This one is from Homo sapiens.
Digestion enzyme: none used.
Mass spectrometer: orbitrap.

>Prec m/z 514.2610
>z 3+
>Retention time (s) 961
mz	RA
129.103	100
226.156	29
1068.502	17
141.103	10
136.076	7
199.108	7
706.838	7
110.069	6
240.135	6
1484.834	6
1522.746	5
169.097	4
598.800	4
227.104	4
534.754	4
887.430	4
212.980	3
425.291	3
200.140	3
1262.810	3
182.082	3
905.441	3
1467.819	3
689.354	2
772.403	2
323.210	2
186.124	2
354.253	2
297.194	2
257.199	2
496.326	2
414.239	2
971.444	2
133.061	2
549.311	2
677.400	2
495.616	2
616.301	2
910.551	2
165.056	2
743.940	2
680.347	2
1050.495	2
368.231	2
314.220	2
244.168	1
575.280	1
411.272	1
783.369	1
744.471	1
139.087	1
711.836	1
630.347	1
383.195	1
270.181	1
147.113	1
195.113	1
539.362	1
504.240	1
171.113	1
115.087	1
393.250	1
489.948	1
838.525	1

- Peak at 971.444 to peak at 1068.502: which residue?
  A residue mass of 97.053, that of proline (P), matches the observed gap of 97.058.

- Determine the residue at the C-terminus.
  It is tyrosine (Y).

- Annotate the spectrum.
  Imm-Y (136.076), y1 (182.082), b2-NH3 (199.108), y9++ (534.754), y10++ (598.800), b12++ (680.347), y12++ (706.838), y6 (783.369), y8 (971.444), y9-H2O (1050.495), y9 (1068.502)

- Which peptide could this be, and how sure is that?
  #1 KSEKPSTSRDKDY 0.99

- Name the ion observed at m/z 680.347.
  m/z 680.347, ion b12++, the first 12 residues (KSEKPSTSRDKD), charge 2+.

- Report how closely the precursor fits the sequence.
  Referenced to the computed m/z of 514.2582, the error is +5.4 ppm.